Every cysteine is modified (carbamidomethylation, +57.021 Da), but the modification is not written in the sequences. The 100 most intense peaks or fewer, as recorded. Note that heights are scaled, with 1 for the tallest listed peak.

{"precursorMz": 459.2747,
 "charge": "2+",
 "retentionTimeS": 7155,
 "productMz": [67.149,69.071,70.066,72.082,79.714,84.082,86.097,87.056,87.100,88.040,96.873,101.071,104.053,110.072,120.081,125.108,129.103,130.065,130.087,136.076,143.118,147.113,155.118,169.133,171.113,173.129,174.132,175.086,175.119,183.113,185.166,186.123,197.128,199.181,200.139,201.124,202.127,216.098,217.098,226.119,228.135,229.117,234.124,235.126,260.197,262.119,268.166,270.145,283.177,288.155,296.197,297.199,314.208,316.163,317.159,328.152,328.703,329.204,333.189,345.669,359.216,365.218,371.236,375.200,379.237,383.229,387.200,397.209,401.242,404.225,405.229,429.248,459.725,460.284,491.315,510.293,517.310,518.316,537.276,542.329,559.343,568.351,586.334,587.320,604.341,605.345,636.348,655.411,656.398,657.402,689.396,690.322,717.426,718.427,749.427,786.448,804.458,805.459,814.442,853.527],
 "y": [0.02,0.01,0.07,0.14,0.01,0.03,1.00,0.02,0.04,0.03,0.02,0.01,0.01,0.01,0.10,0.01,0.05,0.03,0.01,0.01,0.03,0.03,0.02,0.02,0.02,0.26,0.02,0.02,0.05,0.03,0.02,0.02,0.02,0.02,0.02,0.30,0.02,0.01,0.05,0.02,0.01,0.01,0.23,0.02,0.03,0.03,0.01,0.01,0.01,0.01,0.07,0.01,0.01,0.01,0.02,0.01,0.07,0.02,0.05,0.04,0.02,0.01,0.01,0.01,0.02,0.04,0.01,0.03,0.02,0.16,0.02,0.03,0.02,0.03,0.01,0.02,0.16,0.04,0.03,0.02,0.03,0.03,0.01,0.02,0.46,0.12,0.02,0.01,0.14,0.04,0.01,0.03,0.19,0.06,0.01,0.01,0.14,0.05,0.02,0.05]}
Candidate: LSISLASAR 0.99
PTMs: none
Chemical formula: C39H72N12O13
Calculated mass: 916.5342 Da
Precursor mass error: +0.7 ppm
Share of listed intensity explained: 62%
Backbone bonds with an ion: 7 of 8
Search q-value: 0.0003
Precursor neutral mass: 916.535 Da
Residues the ladder does not order: S7-A8
Fragment matches: imm L/I = 86.097; y6 = 604.341; b2 = 201.124; a2 = 173.129; y7 = 717.426; y5 = 517.310; y4 = 404.225; y8 = 804.458; y6 13C = 605.345; b3-H2O = 296.197; y7 13C = 718.427; y1 = 175.119; y3 = 333.189; y8 13C = 805.459; imm L/I 13C = 87.100; b4-H2O = 383.229; y5 13C = 518.316; b2-H2O = 183.113; y6-NH3 = 587.320; y4 13C = 405.229; y7^2 = 359.216; a2 13C = 174.132; b2 13C = 202.127; b4 = 401.242; b3-H2O 13C = 297.199; SIS-H2O internal = 270.145; y8-H2O = 786.448; y6-H2O = 586.334; SIS internal = 288.155; y4-NH3 = 387.200; b3 = 314.208; y3-NH3 = 316.163

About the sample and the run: Conditions of this sample: organism: Synechococcus; treatment: cyanophage infection. enzyme=trypsin. Instrument: Q Exactive, HCD.